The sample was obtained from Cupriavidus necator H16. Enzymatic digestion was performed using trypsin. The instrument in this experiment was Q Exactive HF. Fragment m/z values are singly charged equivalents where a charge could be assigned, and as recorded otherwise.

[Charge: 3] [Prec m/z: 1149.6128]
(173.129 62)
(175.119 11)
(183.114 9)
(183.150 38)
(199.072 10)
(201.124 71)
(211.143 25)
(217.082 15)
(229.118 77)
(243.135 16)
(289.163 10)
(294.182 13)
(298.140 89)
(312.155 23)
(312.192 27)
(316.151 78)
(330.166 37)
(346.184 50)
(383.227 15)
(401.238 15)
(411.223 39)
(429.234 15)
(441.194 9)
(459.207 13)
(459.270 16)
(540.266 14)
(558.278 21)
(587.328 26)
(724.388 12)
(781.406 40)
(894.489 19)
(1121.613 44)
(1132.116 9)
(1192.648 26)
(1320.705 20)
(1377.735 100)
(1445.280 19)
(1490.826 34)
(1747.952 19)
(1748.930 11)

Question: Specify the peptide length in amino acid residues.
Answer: 37 amino acid residues.

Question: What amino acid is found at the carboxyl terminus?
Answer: The residue is arginine (R).

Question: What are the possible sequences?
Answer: VESIEPITSTQGSSGLLGTVIGGAAGGLLGHQIGGGR
Confidence: near certain

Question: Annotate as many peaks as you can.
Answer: [(1377.735, "y16"), (298.140, "b3-H2O"), (316.151, "b3"), (229.118, "b2"), (201.124, "a2"), (346.184, "y4"), (1121.613, "y12"), (781.406, "y8"), (411.223, "b4-H2O"), (183.150, "int(PI-CO)"), (330.166, "int(ESI)"), (1490.826, "y17"), (312.192, "int(PIT)"), (1192.648, "y13"), (587.328, "y6"), (211.143, "int(PI)"), (312.155, "int(ESI-H2O)"), (558.278, "b5"), (1320.705, "y15"), (894.489, "y9"), (1747.952, "y20"), (1445.280, "y32^2"), (243.135, "int(IE)"), (459.270, "y5"), (217.082, "int(ES)"), (401.238, "a4"), (429.234, "b4"), (540.266, "b5-H2O"), (294.182, "int(PIT-H2O)"), (459.207, "int(ESIE)"), (724.388, "y7"), (175.119, "y1"), (199.072, "int(ES-H2O)"), (289.163, "y3")]

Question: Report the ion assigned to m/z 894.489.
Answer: At m/z 894.489: y9, corresponding to the last 9 residues (LGHQIGGGR), charge 1+.

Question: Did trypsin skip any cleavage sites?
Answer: None.

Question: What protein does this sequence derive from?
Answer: Glycine zipper 2TM domain-containing protein (H16_A0946, Q0KD30), residues 59 to 95.